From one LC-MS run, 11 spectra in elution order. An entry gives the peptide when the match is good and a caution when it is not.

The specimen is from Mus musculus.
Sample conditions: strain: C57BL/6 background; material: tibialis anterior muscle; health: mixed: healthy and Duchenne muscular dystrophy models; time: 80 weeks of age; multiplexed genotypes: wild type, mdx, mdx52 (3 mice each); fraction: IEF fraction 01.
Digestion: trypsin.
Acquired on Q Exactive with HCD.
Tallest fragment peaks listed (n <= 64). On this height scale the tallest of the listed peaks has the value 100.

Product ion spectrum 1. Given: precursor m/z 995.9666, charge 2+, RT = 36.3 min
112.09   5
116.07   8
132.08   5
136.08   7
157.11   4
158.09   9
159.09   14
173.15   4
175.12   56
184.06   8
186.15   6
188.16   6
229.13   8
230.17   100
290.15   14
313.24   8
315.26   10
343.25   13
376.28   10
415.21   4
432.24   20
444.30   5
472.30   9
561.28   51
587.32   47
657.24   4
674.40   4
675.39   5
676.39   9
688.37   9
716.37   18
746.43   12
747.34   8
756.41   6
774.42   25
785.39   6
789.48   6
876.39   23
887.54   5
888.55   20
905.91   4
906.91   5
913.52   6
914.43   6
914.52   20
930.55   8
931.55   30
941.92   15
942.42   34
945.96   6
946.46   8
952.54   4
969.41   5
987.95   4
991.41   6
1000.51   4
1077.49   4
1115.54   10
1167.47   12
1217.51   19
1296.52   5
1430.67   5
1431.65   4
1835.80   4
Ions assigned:
* 175.12 = y1
* 432.24 = y3
* 561.28 = y4
* 747.34 = y6
* 876.39 = y7
* 991.41 = y8
* 1217.51 = y10
* 774.42 = b4
* 1000.51 = b6
* 1115.54 = b7
* 157.11 = y1-H2O
* 158.09 = y1-NH3
* 229.13 = y2-NH3
* 415.21 = y3-NH3
* 756.41 = b4-H2O
* 746.43 = a4
* 657.24 = internal-PEDEAD
* 112.09 = imm(R-NH3)
* 159.09 = imm(W)
* 230.17 = cleaved tag
Sequences that fit:
1. [TMT6plex]-TQSK[Succinyl]PEDEADEWAR	highly likely, 90%
Elemental formula: C81[13C]4H128N21[15N]O33
Error: +3.4 ppm
Order not fixed by the main ion series: T1-K4, P5-E6, A9-D10, W12-A13

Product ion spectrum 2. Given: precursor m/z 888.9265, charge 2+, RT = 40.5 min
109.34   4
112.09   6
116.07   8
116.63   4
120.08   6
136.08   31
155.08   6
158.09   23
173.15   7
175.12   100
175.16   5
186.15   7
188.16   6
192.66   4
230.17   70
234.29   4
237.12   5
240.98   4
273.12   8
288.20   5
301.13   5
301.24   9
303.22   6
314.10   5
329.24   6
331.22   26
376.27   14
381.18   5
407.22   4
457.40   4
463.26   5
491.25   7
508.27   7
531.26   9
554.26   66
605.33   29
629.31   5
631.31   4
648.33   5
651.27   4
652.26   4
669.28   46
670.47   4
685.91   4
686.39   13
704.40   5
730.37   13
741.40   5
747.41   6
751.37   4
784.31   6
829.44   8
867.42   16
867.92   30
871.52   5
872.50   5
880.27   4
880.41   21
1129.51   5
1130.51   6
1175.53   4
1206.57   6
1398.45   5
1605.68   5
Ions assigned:
* 175.12 = y1
* 554.26 = y4
* 669.28 = y5
* 784.31 = y6
* 1129.51 = y9
* 331.22 = b1
* 491.25 = b2
* 158.09 = y1-NH3
* 273.12 = y2-NH3
* 651.27 = y5-H2O
* 652.26 = y5-NH3
* 303.22 = a1
* 463.26 = a2
* 112.09 = imm(R-NH3)
* 120.08 = imm(F)
* 136.08 = imm(Y)
* 230.17 = cleaved tag
* 1130.51 = y9 iso1
Sequences that fit:
1. [TMT6plex]-TC[Carbamidomethyl]RVVFDDTYDR with an M+1 precursor	highly likely, 90%
Elemental formula: C73[13C]4H119N20[15N]O25S
Order not fixed by the main ion series: V4-F6, T9-D11

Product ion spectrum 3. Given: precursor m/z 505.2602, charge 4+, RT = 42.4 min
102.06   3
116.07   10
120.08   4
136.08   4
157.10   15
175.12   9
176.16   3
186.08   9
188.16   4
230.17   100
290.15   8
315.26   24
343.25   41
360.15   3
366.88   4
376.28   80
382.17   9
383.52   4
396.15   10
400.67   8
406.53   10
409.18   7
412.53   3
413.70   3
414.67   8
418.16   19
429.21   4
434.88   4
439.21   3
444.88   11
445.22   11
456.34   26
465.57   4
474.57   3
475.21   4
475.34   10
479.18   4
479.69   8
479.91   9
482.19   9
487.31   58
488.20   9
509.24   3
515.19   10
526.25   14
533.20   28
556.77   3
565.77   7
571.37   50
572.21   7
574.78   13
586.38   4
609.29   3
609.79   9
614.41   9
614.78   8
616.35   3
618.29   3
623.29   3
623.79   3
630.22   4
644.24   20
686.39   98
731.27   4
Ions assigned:
* 376.28 = y1
* 413.70 = y5++
* 526.25 = y7++
* 574.78 = y8++
* 618.29 = y9++
* 343.25 = b1
* 456.34 = b2
* 571.37 = b3
* 686.39 = b4
* 487.31 = y2-H2O
* 565.77 = y8-H2O++
* 609.29 = y9-H2O++
* 315.26 = a1
* 644.24 = internal-PPQPGE[Cation:Ca]
* 102.06 = imm(E)
* 230.17 = cleaved tag
Sequences that fit:
1. [TMT6plex]-ILDDPSPPQPGEEK[TMT6plex] plus a calcium ion in place of two protons (+37.947 Da), site not determined	highly likely, 90%

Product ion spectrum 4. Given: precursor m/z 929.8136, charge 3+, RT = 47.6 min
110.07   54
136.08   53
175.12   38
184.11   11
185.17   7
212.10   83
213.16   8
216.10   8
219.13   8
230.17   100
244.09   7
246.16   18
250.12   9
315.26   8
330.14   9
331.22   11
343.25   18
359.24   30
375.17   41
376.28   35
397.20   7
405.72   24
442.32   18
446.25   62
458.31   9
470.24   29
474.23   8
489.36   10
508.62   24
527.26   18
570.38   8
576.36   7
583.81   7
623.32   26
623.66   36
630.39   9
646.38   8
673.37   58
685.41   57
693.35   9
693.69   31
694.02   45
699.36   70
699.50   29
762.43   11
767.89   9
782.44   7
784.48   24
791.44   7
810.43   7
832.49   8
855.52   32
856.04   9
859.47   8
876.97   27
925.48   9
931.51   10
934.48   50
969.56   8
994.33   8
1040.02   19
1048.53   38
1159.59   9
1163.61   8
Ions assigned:
* 219.13 = y2
* 331.22 = b1
* 446.25 = b2
* 673.37 = b4
* 810.43 = b5
* 405.72 = b5++
* 470.24 = b6++
* 527.26 = b7++
* 583.81 = b8++
* 762.43 = b9++
* 876.97 = b12++
* 934.48 = b13++
* 1048.53 = b15++
* 397.20 = b5-NH3++
* 782.44 = b10-NH3++
* 925.48 = b13-H2O++
* 1040.02 = b15-NH3++
* 375.17 = internal-PNY
* 474.23 = internal-PNYV
* 110.07 = imm(H)
* 136.08 = imm(Y)
* 230.17 = cleaved tag
Sequences that fit:
1. [TMT6plex]-TDLNHENLK[TMT6plex]GGDDLDPNYVLS	almost certain, 99%
Elemental formula: C115[13C]8H193N29[15N]2O42
Error: +2.2 ppm
Specificity: one end was not made by the enzyme
Order not fixed by the main ion series: L3-N4, G10-D12, L14-D15, P16-V19, L20-S21

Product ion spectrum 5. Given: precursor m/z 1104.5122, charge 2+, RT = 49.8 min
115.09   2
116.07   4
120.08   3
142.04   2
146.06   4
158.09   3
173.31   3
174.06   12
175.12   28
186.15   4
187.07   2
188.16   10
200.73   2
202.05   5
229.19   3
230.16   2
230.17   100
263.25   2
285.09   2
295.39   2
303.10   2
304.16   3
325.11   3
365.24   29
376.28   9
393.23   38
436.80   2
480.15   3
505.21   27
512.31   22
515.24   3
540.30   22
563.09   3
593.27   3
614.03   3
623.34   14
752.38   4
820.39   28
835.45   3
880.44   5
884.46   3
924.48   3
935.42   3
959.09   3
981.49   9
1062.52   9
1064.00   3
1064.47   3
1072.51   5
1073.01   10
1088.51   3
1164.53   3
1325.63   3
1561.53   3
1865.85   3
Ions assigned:
* 175.12 = y1
* 304.16 = y2
* 593.27 = y4
* 820.39 = y6
* 935.42 = y7
* 1064.47 = y8
* 393.23 = b1
* 540.30 = b2
* 158.09 = y1-NH3
* 505.21 = y3-NH3
* 623.34 = b3-CH4SO
* 880.44 = b5-CH4SO
* 981.49 = b6-CH4SO
* 365.24 = a1
* 512.31 = a2
* 1072.51 = precursor-CH4SO++
* 120.08 = imm(F)
* 230.17 = cleaved tag
* 1073.01 = precursor-CH4SO++ iso1
Sequences that fit:
1. [TMT6plex]-YFM[Oxidation]EQTVEDNLAW[Dioxidation]ER	highly likely, 90%
Elemental formula: C94[13C]4H143N22[15N]O33S
Error: +2.5 ppm
Order not fixed by the main ion series: M3-V7, N10-L11, A12-W13

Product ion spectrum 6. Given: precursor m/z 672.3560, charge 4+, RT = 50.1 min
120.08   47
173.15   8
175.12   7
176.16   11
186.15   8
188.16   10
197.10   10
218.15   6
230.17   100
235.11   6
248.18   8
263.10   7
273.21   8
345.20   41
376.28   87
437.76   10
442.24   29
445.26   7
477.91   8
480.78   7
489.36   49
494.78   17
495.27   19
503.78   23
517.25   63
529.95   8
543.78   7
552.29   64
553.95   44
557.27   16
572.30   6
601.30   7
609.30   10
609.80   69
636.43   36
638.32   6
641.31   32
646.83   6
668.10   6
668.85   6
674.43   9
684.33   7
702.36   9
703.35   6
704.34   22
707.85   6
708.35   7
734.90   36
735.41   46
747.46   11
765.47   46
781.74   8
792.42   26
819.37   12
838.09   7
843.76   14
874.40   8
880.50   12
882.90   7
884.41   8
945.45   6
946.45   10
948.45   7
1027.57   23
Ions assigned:
* 376.28 = y1
* 489.36 = y2
* 636.43 = y3
* 765.47 = y4
* 880.50 = y5
* 1027.57 = y6
* 734.90 = y10++
* 792.42 = y11++
* 345.20 = b1
* 517.25 = b3
* 437.76 = b4++
* 494.78 = b5++
* 552.29 = b6++
* 609.80 = b7++
* 638.32 = b8++
* 477.91 = b9+++
* 553.95 = b11+++
* 641.31 = b13+++
* 684.33 = b14+++
* 747.46 = y4-H2O
* 543.78 = b6-NH3++
* 601.30 = b7-NH3++
* 707.85 = b9-NH3++
* 668.10 = precursor-NH3++++
* 235.11 = internal-DF-CO
* 263.10 = internal-DF
* 442.24 = internal-DGRI
* 702.36 = internal-DK[TMT6plex]NN[Deamidated]
* 120.08 = imm(F)
* 230.17 = cleaved tag
* 708.35 = b9-NH3++ iso1
* 735.41 = y10++ iso1
Sequences that fit:
1. [TMT6plex]-DGDK[TMT6plex]NN[Deamidated]DGRIDFDEFLK[TMT6plex]	more likely than not, 80%
2. [TMT6plex]-DGDK[TMT6plex]N[Deamidated]NDGRIDFDEFLK[TMT6plex]	less likely, 20%

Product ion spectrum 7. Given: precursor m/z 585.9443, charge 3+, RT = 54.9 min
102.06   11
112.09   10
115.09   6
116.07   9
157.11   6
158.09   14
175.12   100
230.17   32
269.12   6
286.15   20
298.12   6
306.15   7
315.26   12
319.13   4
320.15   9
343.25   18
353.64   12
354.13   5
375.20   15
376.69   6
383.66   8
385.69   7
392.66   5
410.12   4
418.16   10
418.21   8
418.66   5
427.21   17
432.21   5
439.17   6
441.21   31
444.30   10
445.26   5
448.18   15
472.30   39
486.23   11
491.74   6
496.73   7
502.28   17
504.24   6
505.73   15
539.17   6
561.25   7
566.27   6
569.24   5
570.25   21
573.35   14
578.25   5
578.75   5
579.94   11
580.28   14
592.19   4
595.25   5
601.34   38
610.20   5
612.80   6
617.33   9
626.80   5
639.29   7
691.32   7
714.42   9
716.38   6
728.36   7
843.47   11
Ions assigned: none made
Sequences that fit: unidentified

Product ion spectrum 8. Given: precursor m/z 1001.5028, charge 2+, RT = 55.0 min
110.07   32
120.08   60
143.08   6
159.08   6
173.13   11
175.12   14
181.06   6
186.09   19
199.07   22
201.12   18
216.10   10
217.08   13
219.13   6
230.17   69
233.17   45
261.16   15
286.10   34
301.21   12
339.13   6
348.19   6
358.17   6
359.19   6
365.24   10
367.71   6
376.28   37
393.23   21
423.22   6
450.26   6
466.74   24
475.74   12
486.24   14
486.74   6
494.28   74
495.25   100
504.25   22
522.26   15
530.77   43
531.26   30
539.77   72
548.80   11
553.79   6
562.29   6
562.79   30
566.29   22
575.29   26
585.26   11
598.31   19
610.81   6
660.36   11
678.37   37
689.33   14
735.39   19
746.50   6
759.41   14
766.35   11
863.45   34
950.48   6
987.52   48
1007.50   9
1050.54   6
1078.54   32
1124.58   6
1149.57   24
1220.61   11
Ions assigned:
* 219.13 = y2
* 393.23 = b1
* 494.28 = b2
* 678.37 = b4
* 735.39 = b5
* 863.45 = b6
* 950.48 = b7
* 1007.50 = b8
* 1078.54 = b9
* 1149.57 = b10
* 1220.61 = b11
* 201.12 = y2-H2O
* 348.19 = y3-H2O
* 660.36 = b4-H2O
* 365.24 = a1
* 1050.54 = a9
* 216.10 = internal-SGA
* 120.08 = imm(F)
* 230.17 = cleaved tag
Sequences that fit:
1. [TMT6plex]-YTPSGQSGAAASESLFIS	almost certain, 99%
Elemental formula: C85[13C]4H137N20[15N]O31
Error: +0.8 ppm
Specificity: one end was not made by the enzyme
Order not fixed by the main ion series: P3-S4, S12-F16, I17-S18

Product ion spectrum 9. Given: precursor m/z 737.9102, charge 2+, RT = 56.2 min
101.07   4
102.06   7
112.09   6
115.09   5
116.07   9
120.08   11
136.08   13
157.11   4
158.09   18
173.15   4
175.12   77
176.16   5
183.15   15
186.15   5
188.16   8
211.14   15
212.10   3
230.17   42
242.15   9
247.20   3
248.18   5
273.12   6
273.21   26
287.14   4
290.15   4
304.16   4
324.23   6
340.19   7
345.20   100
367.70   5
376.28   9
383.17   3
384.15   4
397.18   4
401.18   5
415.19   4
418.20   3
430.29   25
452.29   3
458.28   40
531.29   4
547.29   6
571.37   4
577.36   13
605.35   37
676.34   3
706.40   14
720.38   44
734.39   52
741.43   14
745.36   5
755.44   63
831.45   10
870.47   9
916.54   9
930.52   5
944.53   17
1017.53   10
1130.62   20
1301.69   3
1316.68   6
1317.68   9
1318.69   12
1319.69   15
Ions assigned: none made
Sequences that fit: not identified

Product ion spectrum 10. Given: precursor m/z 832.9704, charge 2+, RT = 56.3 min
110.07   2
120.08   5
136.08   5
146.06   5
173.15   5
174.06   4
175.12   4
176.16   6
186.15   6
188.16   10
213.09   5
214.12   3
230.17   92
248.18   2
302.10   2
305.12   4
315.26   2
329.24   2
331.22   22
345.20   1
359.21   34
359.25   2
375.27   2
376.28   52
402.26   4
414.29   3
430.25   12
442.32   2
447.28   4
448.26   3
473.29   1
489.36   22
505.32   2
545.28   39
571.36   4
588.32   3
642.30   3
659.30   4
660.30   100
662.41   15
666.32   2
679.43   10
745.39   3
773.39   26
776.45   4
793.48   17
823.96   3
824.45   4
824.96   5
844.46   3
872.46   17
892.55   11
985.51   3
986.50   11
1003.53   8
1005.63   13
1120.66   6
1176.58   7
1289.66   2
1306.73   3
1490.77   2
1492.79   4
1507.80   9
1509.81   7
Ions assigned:
* 376.28 = y1
* 489.36 = y2
* 679.43 = y3
* 793.48 = y4
* 892.55 = y5
* 1005.63 = y6
* 1120.66 = y7
* 1306.73 = y9
* 359.21 = b1
* 430.25 = b2
* 545.28 = b3
* 660.30 = b4
* 773.39 = b5
* 872.46 = b6
* 986.50 = b7
* 1176.58 = b8
* 1289.66 = b9
* 359.25 = y1-NH3
* 662.41 = y3-NH3
* 776.45 = y4-NH3
* 642.30 = b4-H2O
* 331.22 = a1
* 402.26 = a2
* 745.39 = a5
* 844.46 = a6
* 823.96 = precursor-H2O++
* 824.45 = precursor-NH3++
* 214.12 = internal-VN
* 302.10 = internal-ADD
* 305.12 = internal-NW[Trp->Kynurenin]
* 230.17 = cleaved tag
* 824.96 = precursor-NH3++ iso1
Sequences that fit:
1. [TMT6plex]-EADDIVNW[Trp->Kynurenin]LK[TMT6plex]	highly likely, 90%
Elemental formula: C69[13C]8H123N15[15N]2O23
Error: +4.5 ppm
Order not fixed by the main ion series: none

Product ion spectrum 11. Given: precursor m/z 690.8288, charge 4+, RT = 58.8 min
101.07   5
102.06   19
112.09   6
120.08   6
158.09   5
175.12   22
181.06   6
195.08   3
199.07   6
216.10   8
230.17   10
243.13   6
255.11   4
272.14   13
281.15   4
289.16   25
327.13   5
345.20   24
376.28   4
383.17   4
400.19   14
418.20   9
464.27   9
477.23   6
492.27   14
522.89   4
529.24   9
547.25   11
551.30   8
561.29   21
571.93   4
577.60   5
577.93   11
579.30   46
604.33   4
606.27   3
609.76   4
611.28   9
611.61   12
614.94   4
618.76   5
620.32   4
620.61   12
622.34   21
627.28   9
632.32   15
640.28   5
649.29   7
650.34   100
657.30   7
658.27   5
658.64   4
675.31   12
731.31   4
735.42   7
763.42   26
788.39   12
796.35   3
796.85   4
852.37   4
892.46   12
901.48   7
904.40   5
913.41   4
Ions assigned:
* 175.12 = y1
* 289.16 = y2
* 418.20 = y3
* 547.25 = y4
* 675.31 = y5
* 788.39 = y6
* 901.48 = y7
* 345.20 = b1
* 492.27 = b2
* 579.30 = b3
* 650.34 = b4
* 763.42 = b5
* 892.46 = b6
* 158.09 = y1-NH3
* 272.14 = y2-NH3
* 400.19 = y3-H2O
* 529.24 = y4-H2O
* 657.30 = y5-H2O
* 658.27 = y5-NH3
* 561.29 = b3-H2O
* 632.32 = b4-H2O
* 464.27 = a2
* 551.30 = a3
* 622.34 = a4
* 735.42 = a5
* 216.10 = internal-SQ
* 243.13 = internal-LE
* 101.07 = imm(Q)
* 102.06 = imm(E)
* 112.09 = imm(R-NH3)
* 120.08 = imm(F)
* 230.17 = cleaved tag
Sequences that fit:
1. [TMT6plex]-DFSALESQLQDTQELLQEENR with a calcium ion in place of two protons (+37.947 Da); the site is not settled	highly likely, 90%